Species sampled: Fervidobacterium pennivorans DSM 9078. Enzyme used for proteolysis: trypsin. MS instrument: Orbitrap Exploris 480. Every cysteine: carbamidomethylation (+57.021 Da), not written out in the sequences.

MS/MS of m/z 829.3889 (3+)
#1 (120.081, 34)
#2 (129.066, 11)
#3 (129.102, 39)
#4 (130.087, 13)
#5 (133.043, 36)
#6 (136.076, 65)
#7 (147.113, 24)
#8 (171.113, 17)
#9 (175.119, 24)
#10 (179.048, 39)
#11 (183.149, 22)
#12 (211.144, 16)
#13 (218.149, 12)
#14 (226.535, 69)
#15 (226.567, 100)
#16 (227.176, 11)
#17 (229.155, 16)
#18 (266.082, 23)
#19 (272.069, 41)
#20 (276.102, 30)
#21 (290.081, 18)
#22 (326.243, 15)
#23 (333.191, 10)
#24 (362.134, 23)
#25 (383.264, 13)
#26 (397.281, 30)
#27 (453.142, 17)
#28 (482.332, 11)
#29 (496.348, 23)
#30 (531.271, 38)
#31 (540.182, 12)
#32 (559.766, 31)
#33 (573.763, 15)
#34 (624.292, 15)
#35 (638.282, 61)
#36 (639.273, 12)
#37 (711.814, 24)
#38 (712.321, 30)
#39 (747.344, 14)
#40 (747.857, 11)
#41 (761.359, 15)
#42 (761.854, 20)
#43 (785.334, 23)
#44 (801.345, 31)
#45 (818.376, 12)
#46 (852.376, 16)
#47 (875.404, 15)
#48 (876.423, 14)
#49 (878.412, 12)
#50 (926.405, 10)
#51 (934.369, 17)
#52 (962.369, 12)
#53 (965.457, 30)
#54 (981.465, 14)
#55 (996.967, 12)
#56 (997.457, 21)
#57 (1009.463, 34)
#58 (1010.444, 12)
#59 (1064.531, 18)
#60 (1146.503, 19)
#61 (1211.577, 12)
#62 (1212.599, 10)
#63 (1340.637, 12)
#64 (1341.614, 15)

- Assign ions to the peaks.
  147.11 y_1 +K, 218.15 y_2 +A, 852.38 y_7, 965.46 y_8 +I, 1064.53 y_9 +V, 1211.58 y_10 +F, 1340.64 y_11 +E, 171.11 b_2 +VA, 878.41 b_7, 1009.46 b_8 +M, 1146.50 b_9 +H, 573.76 b_9²⁺, 638.28 b_10²⁺ +E, 711.81 b_11²⁺ +F, 761.36 b_12²⁺ +V, 875.40 b_14²⁺ +ID, 996.97 b_16²⁺ +NE, 129.10 y_1-H2O, 130.09 y_1-NH3, 981.47 a_8, 120.08 Imm-F, 133.04 Imm-C(cam), 136.08 Imm-Y, 712.32 b_11²⁺ isotope, 761.85 b_12²⁺ isotope

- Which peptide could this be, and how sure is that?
  VAYDRICMHEFVIDNEEFAK
Reliability: 99%

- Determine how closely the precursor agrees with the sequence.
  From the calculated m/z, 829.3875, an error of +1.7 ppm follows.

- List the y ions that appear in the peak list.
  y1, y2, y7, y8, y9, y10 and y11.